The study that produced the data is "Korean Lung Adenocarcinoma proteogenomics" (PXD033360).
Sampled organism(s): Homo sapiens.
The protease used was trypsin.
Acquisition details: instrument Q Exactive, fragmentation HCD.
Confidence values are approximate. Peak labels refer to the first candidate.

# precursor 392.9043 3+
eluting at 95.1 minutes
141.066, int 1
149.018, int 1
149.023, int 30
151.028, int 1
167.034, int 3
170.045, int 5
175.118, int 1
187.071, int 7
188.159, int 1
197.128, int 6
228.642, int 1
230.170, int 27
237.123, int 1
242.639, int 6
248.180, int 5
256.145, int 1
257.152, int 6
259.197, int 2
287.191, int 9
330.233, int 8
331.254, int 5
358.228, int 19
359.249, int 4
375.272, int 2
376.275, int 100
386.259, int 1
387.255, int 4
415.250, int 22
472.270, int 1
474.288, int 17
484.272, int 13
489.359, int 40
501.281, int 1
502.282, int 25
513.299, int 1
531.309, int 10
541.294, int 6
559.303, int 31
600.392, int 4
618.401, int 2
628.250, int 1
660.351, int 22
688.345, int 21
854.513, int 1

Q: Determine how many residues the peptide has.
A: Length: 8 residues.

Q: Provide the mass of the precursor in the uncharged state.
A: It comes to 1175.691 Da, via (m/z − 1.00728) × 3.

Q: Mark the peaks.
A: 376.275 -> y1 +K(tmt), 489.359 -> y2 +L, 618.401 -> y3 +E, 287.191 -> b1 +(tmt)-G, 358.228 -> b2 +A, 415.250 -> b3 +G, 502.282 -> b4 +S, 559.303 -> b5 +G, 688.345 -> b6 +E, 359.249 -> y1-NH3, 600.392 -> y3-H2O, 484.272 -> b4-H2O, 541.294 -> b5-H2O, 259.197 -> a1, 330.233 -> a2, 387.255 -> a3, 474.288 -> a4, 531.309 -> a5, 660.351 -> a6, 187.071 -> int. GE, 230.170 -> tag ion

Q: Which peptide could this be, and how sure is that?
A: (tmt)-GAGSGELK(tmt)
How sure: 99%